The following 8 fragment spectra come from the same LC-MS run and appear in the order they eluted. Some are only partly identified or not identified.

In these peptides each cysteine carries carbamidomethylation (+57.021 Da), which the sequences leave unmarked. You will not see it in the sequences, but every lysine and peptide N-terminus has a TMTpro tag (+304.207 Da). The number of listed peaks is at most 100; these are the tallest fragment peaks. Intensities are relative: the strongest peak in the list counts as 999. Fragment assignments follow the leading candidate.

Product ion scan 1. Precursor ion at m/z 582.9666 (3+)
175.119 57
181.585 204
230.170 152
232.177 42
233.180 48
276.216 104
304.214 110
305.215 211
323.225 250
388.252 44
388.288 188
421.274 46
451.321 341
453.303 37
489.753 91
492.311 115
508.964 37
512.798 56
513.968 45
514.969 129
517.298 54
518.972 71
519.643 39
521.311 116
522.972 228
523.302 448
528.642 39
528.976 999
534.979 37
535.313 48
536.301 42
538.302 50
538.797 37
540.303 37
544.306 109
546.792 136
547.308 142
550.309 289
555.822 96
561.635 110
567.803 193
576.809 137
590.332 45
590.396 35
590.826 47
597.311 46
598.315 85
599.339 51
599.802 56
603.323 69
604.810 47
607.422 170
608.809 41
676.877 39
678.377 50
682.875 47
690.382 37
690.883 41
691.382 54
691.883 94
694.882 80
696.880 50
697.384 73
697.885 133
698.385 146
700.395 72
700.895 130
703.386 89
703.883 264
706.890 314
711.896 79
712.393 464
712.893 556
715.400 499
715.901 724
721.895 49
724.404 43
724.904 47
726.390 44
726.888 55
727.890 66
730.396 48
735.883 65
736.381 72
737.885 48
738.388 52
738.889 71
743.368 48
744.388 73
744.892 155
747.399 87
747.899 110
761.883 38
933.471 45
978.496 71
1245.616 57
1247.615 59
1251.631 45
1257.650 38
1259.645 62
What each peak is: 451.321 y1 +K; 607.422 y2 +R; 304.214 y2^2; 521.311 y5^2 +YRD; 604.810 y6^2 +S[Phospho]; 590.396 y2-17; 512.798 y5-17^2; 555.822 y6-98^2; 599.339 y7-98^2; 599.802 b7-98^2; 550.309 precursor-98^3; 561.635 precursor-64^3; 305.215 tag ion
Top hit: M[Oxidation]SS[Phospho]YRDRK (85%)

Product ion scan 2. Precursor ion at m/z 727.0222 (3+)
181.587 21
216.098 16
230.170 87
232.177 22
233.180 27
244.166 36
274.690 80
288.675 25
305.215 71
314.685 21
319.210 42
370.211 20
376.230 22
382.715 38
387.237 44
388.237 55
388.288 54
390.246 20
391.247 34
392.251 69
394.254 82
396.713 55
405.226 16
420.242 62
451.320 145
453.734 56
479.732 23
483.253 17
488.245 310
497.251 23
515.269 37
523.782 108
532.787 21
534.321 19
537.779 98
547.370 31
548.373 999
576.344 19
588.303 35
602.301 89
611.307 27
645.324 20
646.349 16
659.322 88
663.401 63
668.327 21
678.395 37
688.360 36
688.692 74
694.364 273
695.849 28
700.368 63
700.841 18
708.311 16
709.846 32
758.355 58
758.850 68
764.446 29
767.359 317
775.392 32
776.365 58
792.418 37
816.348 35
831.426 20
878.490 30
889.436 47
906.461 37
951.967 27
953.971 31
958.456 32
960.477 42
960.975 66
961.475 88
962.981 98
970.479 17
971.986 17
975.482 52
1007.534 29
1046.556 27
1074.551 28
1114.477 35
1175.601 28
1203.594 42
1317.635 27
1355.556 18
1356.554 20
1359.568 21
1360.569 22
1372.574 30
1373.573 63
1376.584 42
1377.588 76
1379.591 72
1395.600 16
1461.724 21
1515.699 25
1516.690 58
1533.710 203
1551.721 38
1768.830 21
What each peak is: 451.320 y1 +K; 548.373 y2 +P; 274.690 y2^2; 663.401 y3 +D; 764.446 y4 +T; 878.490 y5 +N; 1007.534 y6 +E; 758.850 y10^2; 420.242 b1 +D; 576.344 b2 +R; 288.675 b2^2; 792.418 b4 +SE; 396.713 b4^2; 906.461 b5 +N; 453.734 b5^2; 708.311 b9^2; 816.348 b11^2 +TD; 831.426 y12-98^2; 646.349 b3-17; 775.392 b4-17; 889.436 b5-17; 975.482 b6-98; 488.245 b6-98^2; 1074.551 b7-98; 537.779 b7-98^2; 1203.594 b8-98; 602.301 b8-98^2; 1317.635 b9-98; 659.322 b9-98^2; 709.846 b10-98^2; 1533.710 b11-98; 767.359 b11-98^2; 392.251 a1; 694.364 precursor-98^3; 216.098 internal NT; 305.215 tag ion
Top hit: DRSENS[Phospho]VENTDPK (99%)

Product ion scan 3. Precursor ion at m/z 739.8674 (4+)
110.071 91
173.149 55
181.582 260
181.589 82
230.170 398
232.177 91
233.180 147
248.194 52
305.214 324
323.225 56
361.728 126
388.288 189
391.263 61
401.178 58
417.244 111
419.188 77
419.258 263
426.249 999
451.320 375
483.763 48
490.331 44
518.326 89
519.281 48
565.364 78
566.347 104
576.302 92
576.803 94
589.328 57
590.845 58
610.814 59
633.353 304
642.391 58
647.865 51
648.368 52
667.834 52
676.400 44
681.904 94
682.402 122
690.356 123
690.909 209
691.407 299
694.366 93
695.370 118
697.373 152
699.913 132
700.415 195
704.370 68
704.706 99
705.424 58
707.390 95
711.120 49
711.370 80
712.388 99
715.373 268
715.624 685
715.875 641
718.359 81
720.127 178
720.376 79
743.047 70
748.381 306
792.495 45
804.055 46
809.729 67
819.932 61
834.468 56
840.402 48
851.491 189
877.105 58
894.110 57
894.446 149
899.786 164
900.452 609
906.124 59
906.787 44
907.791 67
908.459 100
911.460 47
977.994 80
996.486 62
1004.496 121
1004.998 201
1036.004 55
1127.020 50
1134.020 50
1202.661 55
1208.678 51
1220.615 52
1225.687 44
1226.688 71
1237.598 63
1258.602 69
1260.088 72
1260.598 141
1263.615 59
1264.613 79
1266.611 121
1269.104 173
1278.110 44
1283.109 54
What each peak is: 451.320 y1 +K; 566.347 y2 +D; 361.728 y3^2 +R; 851.491 y4 +E; 426.249 y4^2; 483.763 y5^2 +D; 519.281 y6^2 +A; 576.302 y7^2 +N; 419.258 b1 +N; 518.326 b2 +V; 633.353 b3 +D; 748.381 b4 +D; 590.845 b5^2 +K; 647.865 b6^2 +N; 712.388 b7^2 +E; 819.932 b9^2 +TN; 705.424 y3-17; 834.468 y4-17; 417.244 y4-18^2; 1220.615 y8-98; 610.814 y8-98^2; 667.834 y9-98^2; 718.359 y10-98^2; 1260.598 y16-18^2; 911.460 b11-98^2; 1004.496 b13-98^2; 391.263 a1; 490.331 a2; 715.373 precursor-98^4; 401.178 internal DER; 676.400 internal KNE; 305.214 tag ion; 576.803 y7^2+i; 648.368 b6^2+i; 715.624 precursor-98^4+i; 715.875 precursor-98^4+2i; 1004.998 b13-98^2+i
Top hit: NVDDKNETNS[Phospho]NADERDK (99%)

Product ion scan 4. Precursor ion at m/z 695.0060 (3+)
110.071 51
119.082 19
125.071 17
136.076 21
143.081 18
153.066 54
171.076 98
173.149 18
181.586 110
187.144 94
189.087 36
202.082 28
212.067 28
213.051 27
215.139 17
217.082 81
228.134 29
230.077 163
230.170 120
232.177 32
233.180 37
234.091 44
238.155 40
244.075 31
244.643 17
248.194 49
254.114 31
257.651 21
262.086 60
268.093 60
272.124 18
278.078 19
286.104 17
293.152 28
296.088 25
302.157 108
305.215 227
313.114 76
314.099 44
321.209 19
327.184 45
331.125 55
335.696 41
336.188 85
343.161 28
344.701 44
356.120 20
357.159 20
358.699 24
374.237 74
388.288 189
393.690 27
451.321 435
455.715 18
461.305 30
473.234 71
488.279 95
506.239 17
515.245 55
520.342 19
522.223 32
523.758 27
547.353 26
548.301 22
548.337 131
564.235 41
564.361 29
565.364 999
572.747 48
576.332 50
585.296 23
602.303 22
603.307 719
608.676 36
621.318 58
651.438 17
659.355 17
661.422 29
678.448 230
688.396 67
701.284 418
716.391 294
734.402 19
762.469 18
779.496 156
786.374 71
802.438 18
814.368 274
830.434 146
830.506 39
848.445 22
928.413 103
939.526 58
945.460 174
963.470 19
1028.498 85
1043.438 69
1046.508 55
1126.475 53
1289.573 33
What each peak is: 451.321 y1 +K; 565.364 y2 +N; 678.448 y3 +I; 779.496 y4 +T; 939.526 y5 +C; 701.284 b3 +S[Phospho]ND; 814.368 b4 +I; 928.413 b5 +N; 1043.438 b6 +D; 547.353 y2-18; 548.337 y2-17; 661.422 y3-17; 762.469 y4-17; 488.279 b2-98; 603.307 b3-98; 716.391 b4-98; 830.434 b5-98; 945.460 b6-98; 1046.508 b7-98; 1126.475 b7-18; 786.374 a4; 187.144 internal TI-28; 189.087 internal DT-28; 202.082 internal ND-28; 215.139 internal TI; 217.082 internal DT; 228.134 internal IN; 230.077 internal ND; 234.091 internal TC-28; 244.075 internal TC-18; 262.086 internal TC; 313.114 internal NDT-18; 331.125 internal NDT; 343.161 internal NDI; 305.215 tag ion
Top hit: S[Phospho]NDINDTCTINK (99%)

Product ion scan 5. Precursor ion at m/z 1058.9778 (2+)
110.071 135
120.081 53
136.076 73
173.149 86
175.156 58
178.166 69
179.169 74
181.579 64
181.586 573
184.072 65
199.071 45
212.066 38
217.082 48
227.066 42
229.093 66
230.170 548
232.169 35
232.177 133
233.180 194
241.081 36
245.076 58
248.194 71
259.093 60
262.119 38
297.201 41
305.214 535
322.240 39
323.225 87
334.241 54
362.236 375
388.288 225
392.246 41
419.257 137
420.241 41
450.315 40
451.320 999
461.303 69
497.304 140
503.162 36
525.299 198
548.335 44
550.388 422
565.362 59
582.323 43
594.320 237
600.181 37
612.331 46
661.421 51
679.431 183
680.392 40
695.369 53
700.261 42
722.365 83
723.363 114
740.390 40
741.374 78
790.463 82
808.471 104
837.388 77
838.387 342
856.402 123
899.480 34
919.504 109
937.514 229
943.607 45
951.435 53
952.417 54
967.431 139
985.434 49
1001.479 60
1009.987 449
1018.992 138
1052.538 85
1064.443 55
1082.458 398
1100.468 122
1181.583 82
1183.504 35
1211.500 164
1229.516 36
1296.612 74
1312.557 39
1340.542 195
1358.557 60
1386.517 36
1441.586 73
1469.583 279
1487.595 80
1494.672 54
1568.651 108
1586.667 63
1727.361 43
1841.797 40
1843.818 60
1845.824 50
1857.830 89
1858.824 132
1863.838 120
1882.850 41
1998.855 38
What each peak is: 451.320 y1 +K; 550.388 y2 +V; 679.431 y3 +E; 808.471 y4 +E; 937.514 y5 +E; 1052.538 y6 +D; 1181.583 y7 +E; 1296.612 y8 +D; 362.236 b1 +G; 525.299 b2 +Y; 661.421 y3-18; 790.463 y4-18; 919.504 y5-18; 1494.672 y10-98; 594.320 b3-98; 723.363 b4-98; 838.387 b5-98; 967.431 b6-98; 1082.458 b7-98; 1211.500 b8-98; 1340.542 b9-98; 1469.583 b10-98; 1568.651 b11-98; 334.241 a1; 497.304 a2; 1009.987 precursor-98^2; 217.082 internal ED-28; 227.066 internal ED-18; 241.081 internal EE-18; 245.076 internal ED; 259.093 internal EE; 503.162 internal EDEE; 136.076 immonium Y; 305.214 tag ion
Top hit: GYS[Phospho]EDEDEEEVK (99%)

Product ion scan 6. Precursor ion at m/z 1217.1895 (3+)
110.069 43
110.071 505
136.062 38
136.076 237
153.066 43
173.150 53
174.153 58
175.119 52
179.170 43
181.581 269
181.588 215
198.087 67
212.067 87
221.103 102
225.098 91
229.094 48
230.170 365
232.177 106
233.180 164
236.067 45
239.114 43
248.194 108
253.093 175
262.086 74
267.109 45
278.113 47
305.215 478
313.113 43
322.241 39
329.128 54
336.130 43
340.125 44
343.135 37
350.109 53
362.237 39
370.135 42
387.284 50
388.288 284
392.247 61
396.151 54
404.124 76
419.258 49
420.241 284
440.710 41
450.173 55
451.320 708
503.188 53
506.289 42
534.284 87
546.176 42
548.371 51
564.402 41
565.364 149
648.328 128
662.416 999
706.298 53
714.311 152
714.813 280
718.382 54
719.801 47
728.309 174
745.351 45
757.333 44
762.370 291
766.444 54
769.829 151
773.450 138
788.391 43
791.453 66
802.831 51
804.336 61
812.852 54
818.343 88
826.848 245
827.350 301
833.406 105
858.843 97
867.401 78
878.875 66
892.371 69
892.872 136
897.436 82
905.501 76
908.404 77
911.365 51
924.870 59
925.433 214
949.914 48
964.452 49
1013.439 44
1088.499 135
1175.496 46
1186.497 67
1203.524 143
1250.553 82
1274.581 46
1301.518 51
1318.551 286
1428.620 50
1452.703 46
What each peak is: 451.320 y1 +K; 565.364 y2 +N; 662.416 y3 +P; 791.453 y4 +E; 905.501 y5 +N; 420.241 b1 +D; 534.284 b2 +N; 648.328 b3 +N; 762.370 b4 +N; 925.433 b5 +Y; 1088.499 b6 +Y; 1203.524 b7 +D; 1318.551 b8 +D; 728.309 b9^2 +H; 858.843 b11^2 +M[Oxidation]N; 773.450 y4-18; 745.351 b4-17; 908.404 b5-17; 1186.497 b7-17; 1301.518 b8-17; 719.801 b9-17^2; 392.247 a1; 506.289 a2; 897.436 a5; 225.098 internal DH-28; 229.094 internal NN; 253.093 internal DH; 262.086 internal M[Oxidation]N; 278.113 internal NY; 343.135 internal NNN; 404.124 internal NEC; 110.071 immonium H; 136.076 immonium Y; 305.215 tag ion
Top hit: DNNNYYDDHM[Oxidation]NMILTS[Phospho]NECNEPNK (55%); DNNNYYDDHM[Oxidation]NMILT[Phospho]SNECNEPNK (35%); DNNNYYDDHMNM[Oxidation]ILT[Phospho]SNECNEPNK (10%)
The fragments leave the site open.

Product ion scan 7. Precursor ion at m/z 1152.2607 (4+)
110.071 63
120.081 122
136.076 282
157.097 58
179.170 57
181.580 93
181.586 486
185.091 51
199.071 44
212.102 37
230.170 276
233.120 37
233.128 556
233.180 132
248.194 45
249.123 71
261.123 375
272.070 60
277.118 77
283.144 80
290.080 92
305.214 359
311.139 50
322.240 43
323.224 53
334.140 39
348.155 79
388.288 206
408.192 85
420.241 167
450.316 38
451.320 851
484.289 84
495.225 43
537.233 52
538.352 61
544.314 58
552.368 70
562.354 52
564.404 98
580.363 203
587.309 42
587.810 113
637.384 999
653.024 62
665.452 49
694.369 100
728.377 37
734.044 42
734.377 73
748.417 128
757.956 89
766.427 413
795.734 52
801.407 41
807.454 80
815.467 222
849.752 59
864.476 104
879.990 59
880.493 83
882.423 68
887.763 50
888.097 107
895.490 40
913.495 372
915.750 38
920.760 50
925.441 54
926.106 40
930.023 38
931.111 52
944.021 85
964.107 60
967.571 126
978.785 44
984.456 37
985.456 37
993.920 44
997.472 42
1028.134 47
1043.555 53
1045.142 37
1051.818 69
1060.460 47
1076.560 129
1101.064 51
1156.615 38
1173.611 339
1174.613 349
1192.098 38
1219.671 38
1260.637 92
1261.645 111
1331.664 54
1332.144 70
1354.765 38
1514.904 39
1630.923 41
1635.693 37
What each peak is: 451.320 y1 +K; 580.363 y2 +E; 637.384 y3 +G; 766.427 y4 +E; 913.495 y5 +F; 1076.560 y6 +Y; 1173.611 y7 +P; 587.309 y7^2; 1260.637 y8 +S; 420.241 b1 +D; 967.571 b3 +KD; 484.289 b3^2; 1514.904 b5 +KD; 757.956 b5^2; 815.467 b6^2 +D; 879.990 b7^2 +E; 944.021 b8^2 +Q; 562.354 y2-18; 748.417 y4-18; 895.490 y5-18; 157.097 internal SP-28; 185.091 internal SP; 233.128 internal PY-28; 249.123 internal FE-28; 261.123 internal PY; 272.070 internal EC-18; 277.118 internal FE; 283.144 internal YF-28; 290.080 internal EC; 311.139 internal YF; 334.140 internal FEG; 348.155 internal SPY; 408.192 internal PYF; 495.225 internal SPYF; 537.233 internal PYFE; 120.081 immonium F; 136.076 immonium Y; 305.214 tag ion; 880.493 b7^2+i; 1174.613 y7+i; 1261.645 y8+i
Top hit: DKDKDDEQS[Phospho]EDS[Phospho]NYDECEASPYFEGEK (45%); DKDKDDEQSEDS[Phospho]NY[Phospho]DECEASPYFEGEK (15%); DKDKDDEQS[Phospho]EDSNY[Phospho]DECEASPYFEGEK (15%); DKDKDDEQSEDS[Phospho]NYDECEAS[Phospho]PYFEGEK (10%)
The fragments leave the site open.

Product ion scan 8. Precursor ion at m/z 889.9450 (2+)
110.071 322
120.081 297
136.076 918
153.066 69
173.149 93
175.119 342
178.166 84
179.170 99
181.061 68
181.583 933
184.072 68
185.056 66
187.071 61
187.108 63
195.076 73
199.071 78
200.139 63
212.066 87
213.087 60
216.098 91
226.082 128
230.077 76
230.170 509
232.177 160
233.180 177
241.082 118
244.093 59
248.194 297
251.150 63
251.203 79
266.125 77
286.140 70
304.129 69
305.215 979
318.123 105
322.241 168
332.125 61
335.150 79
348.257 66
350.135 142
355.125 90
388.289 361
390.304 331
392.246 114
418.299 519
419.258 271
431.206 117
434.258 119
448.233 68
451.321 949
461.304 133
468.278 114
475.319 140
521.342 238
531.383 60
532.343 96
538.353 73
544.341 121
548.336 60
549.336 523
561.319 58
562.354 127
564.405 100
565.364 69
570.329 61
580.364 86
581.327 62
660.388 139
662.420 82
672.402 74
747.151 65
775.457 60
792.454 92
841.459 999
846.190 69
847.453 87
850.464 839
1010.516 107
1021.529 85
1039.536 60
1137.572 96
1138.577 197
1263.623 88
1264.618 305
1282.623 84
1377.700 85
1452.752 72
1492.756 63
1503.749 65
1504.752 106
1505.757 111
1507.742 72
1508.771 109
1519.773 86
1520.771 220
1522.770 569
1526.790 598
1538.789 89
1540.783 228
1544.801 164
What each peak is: 175.119 y1 +R; 335.150 y2 +C; 448.233 y3 +L; 561.319 y4 +L; 660.388 y5 +V; 1137.572 y10; 418.299 b1 +L; 475.319 b2 +G; 318.123 y2-17; 431.206 y3-17; 1263.623 y12-98; 544.341 b3-98; 672.402 b5-98; 1021.529 b8-98; 390.304 a1; 136.076 immonium Y; 305.215 tag ion
Top hit: LGS[Phospho]GAYGEVLLCR (99%)

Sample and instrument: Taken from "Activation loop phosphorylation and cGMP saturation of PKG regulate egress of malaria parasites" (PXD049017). Species of origin: Plasmodium falciparum 3D7. Recorded for this sample: strain: 3D7; material: schizonts; treatment: compound 2 for 2 h then washout for 15 min; extract: phosphopeptides (SMOAC TiO2 and Fe-NTA), high pH reversed-phase fraction; tmt mix: PKG-GFP control, pkg T695A and pkg T695E lines (rapamycin treated), 3 biological x 2 technical replicates; fraction: 4. The protease used was trypsin. Which instrument and fragmentation? Orbitrap Eclipse and HCD.